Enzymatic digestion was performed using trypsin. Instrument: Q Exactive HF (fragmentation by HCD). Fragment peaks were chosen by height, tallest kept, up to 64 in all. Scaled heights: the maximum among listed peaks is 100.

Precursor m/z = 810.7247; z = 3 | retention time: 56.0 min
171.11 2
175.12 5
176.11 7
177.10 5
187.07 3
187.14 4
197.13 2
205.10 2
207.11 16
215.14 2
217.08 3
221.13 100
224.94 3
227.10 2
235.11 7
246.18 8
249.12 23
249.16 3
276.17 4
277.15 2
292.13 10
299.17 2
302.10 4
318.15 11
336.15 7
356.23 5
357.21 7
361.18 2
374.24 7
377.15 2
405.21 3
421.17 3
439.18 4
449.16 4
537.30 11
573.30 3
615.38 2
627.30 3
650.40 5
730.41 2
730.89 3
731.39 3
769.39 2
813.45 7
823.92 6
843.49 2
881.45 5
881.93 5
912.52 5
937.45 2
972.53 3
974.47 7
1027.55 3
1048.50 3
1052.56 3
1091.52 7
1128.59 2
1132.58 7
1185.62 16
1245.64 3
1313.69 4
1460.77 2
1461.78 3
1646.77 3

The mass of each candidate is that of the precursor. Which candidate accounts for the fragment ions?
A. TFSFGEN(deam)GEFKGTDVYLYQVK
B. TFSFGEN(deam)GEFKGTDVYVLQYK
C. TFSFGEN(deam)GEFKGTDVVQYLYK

A; TFSFGEN(deam)GEFKGTDVYLYQVK. Per candidate, the matched b and y ions number 18 for A, 15 for B and 14 for C.

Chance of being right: 98%
Peak annotations:
221.13 → a2
249.12 → b2
1185.62 → y10
207.11 → internal-FS-CO
537.30 → y4
318.15 → b3-H2O
292.13 → internal-YQ
246.18 → y2
336.15 → b3
235.11 → internal-FS
374.24 → y3
813.45 → y6
974.47 → y17 2+
357.21 → y3-NH3
1091.52 → y19 2+
823.92 → y14 2+
177.10 → internal-FG-CO
881.45 → y15 2+
356.23 → y3-H2O
650.40 → y5
912.52 → y7
449.16 → internal-FGEN(deam)
1313.69 → y11
276.17 → internal-FK
405.21 → internal-EFK
1027.55 → y8
731.39 → y12 2+ M+1
730.89 → y12 2+
187.07 → internal-GE
421.17 → internal-SFGE
249.16 → internal-YL-CO
217.08 → internal-TD
937.45 → y16-NH3 2+
1460.77 → y12
1128.59 → y9
277.15 → internal-YL
205.10 → internal-FG